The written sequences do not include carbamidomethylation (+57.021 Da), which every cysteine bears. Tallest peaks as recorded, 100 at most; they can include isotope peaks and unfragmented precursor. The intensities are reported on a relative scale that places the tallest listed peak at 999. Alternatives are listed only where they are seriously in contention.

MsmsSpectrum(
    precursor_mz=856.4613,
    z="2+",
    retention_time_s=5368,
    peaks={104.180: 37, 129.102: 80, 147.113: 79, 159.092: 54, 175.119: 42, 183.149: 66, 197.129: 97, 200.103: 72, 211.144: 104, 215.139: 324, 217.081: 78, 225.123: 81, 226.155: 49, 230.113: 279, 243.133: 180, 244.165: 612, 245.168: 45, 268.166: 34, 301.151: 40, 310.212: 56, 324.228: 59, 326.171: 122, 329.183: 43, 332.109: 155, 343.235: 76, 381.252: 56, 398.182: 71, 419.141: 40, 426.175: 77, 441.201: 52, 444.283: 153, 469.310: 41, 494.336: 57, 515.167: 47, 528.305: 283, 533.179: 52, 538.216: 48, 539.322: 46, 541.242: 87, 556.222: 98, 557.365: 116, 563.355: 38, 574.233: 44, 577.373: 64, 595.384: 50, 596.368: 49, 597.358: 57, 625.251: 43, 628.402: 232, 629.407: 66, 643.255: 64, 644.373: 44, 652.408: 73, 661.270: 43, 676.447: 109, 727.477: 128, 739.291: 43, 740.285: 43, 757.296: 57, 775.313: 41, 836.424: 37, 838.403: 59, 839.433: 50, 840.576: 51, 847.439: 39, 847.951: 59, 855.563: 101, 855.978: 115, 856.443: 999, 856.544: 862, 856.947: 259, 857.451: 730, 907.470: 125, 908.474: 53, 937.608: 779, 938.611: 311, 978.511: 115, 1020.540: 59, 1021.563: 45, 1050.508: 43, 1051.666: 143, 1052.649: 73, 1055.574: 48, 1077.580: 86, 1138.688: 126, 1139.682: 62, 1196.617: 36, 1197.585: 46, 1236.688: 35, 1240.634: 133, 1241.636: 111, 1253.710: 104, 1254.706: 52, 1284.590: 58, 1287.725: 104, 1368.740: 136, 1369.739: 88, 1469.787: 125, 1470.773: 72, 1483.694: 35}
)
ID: ELTDDSNPIVAITVPK 99%
Calculated mass: 1710.9040 Da
Explained intensity: 46%
Bonds covered: 13 of 15
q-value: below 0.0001
Observed mass: 1710.908 Da
Assigned peaks:
147.113  y_1
244.165  y_2
343.235  y_3
444.283  y_4
557.365  y_5
628.402  y_6
727.477  y_7
937.608  y_9
469.310  y_9++
1051.666  y_10
1138.688  y_11
1253.710  y_12
1368.740  y_13
1469.787  y_14
243.133  b_2
574.233  b_5
661.270  b_6
775.313  b_7
129.102  y_1-H2O
226.155  y_2-H2O
1236.688  y_12-NH3
225.123  b_2-H2O
326.171  b_3-H2O
441.201  b_4-H2O
556.222  b_5-H2O
643.255  b_6-H2O
757.296  b_7-H2O
215.139  a_2
847.951  parent-NH3++
183.149  internal-PI-CO
197.129  internal-VP
211.144  internal-PI
217.081  internal-TD
310.212  internal-PIV
332.109  internal-TDD
381.252  internal-PIVA
419.141  internal-TDDS
494.336  internal-PIVAI
595.384  internal-PIVAIT
245.168  y_2 isotope
629.407  y_6 isotope
938.611  y_9 isotope
1139.682  y_11 isotope
1254.706  y_12 isotope
1369.739  y_13 isotope
Apparently also in the isolation window: AQTGIGYLAQEASVFR (2+), giving y_1 175.119, b_2 200.103, b_3 301.151, y_7 836.424, y_8 907.470, y_11 1240.634

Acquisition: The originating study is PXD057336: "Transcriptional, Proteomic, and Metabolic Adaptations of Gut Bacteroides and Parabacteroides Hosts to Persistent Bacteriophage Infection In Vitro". Digestion: trypsin. Fragmentation was carried out by HCD, with Orbitrap Exploris 480 as the instrument.